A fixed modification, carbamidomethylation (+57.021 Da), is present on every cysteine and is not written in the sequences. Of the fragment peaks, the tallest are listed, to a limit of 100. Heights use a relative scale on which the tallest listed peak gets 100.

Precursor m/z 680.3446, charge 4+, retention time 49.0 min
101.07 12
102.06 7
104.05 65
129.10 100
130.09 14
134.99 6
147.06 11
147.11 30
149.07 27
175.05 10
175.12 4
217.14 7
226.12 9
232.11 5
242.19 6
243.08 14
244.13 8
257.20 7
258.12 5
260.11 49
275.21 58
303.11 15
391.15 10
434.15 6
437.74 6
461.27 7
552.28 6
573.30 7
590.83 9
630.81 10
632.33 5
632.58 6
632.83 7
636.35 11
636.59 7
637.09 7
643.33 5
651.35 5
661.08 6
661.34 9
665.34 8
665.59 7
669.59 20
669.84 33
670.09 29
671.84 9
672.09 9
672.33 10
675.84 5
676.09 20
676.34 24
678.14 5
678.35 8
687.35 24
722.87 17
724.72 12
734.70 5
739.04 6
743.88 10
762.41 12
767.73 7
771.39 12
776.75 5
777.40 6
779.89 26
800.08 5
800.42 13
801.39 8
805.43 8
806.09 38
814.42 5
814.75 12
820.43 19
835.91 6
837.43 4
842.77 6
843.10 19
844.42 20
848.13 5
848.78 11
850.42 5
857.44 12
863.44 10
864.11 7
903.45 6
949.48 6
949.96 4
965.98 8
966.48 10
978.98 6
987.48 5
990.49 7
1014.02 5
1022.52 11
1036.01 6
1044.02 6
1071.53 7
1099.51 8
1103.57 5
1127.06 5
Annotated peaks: y1 +K (147.11), y2 +K (275.21), y4 +AD (461.27), y10^2+ (573.30), y11^2+ +D (630.81), y12^2+ +L (687.35), y13^2+ +A (722.87), y14^2+ +N (779.89), y15^2+ +E (844.42), y17^2+ +DK (965.98), y18^2+ +L (1022.52), y19^3+ +K (724.72), y20^3+ +L (762.41), y21^3+ +M (806.09), y22^3+ +Q (848.78), b1 +(+43.01)-M (175.05), b2 +Q (303.11), b3 +M (434.15), y1-18 (129.10), y1-17 (130.09), y2-18 (257.20), y12-18^2+ (678.35), b6-17 (771.39), a1 (147.06), precursor-18^4+ (675.84), precursor-17^4+ (676.09), imm. Q (101.07), imm. E (102.06), imm. M (104.05), precursor-17^4+ M+1 (676.34), y17^2+ M+1 (966.48)
Candidate peptides:
1. (+43.01)-MQMLKLDKENALDRAEQAEADKK | 50%
2. (+43.01)-MQMLKLDKENAIDRAEQAEADKK | 50%

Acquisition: The sample was obtained from Homo sapiens. Sample details: run type: fraction series; material: ureter tissue; clinical group: healthy; extract: whole tissue protein extract, OFFGel isoelectric focusing prefractionation, tryptic digest; method: Q Exactive, 120 min reversed-phase gradient, DDA; fraction: OFFGel fraction 2. The proteins had been digested by trypsin. The spectra were recorded with HCD fragmentation.